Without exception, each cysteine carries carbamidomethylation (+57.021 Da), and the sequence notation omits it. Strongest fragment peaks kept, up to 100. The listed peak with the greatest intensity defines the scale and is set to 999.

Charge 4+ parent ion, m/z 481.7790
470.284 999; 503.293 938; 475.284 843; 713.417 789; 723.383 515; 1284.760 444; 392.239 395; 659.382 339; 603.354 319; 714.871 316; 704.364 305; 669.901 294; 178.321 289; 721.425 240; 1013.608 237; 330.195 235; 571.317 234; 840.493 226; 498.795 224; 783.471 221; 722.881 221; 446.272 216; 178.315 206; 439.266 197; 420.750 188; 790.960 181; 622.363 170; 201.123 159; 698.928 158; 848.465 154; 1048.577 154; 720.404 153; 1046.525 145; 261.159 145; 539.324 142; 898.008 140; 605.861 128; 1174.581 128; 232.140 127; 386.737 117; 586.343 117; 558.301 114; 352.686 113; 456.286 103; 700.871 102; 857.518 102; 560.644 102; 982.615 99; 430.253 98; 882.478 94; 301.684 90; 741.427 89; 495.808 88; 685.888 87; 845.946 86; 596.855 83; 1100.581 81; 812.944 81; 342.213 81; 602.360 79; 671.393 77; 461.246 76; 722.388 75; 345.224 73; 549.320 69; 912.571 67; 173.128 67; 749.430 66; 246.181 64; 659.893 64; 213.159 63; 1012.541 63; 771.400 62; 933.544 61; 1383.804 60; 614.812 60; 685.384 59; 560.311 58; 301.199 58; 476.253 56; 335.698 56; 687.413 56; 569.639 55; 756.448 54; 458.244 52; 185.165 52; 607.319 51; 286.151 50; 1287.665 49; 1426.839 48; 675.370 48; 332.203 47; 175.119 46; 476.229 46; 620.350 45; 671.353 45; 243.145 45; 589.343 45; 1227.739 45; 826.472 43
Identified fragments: c11 2+ at 603.354, y15 3+ at 571.317, c8 2+ at 439.266, c14 2+ at 790.960, z7 at 848.465, z9 at 1048.577, z6 at 720.404, c10 2+ at 539.324, c16 2+ at 898.008, b15 3+ 13C at 560.644, c13 2+ at 741.427, c9 2+ at 495.808, y10 2+ at 596.855, z14 2+ at 812.944, c7 at 749.430, y2 at 246.181, c12 2+ at 659.893, b2 at 213.159, b15 3+ at 560.311, a2 at 185.165, z5 at 607.319
Candidate: VIAVPHDKLSQLYVDVK
Match confidence: confident, 99%
Runners-up: none
Modifications: none
Formula: C89H146N22O25
Mass error: +2.0 ppm
Explained intensity: 16%
Order not shown by the fragments: V1-I2, V4-D7
Likely interfering peptide: SRAELLLGVGTLGR, 3+, precursor 481.29. Ions: y1 at 175.119, y2 at 232.140, y3 at 345.224, y4 at 446.272, y5 at 503.293, y6 at 602.360, y7 at 659.382, b7 at 783.471, b8 at 840.493

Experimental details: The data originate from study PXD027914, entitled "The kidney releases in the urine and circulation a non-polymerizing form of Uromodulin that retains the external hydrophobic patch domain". Sample details: organism: Homo sapiens; method: Orbitrap Fusion Lumos, trypsin digest, EThcD. The protease used was trypsin. Method used for fragmentation: EThcD.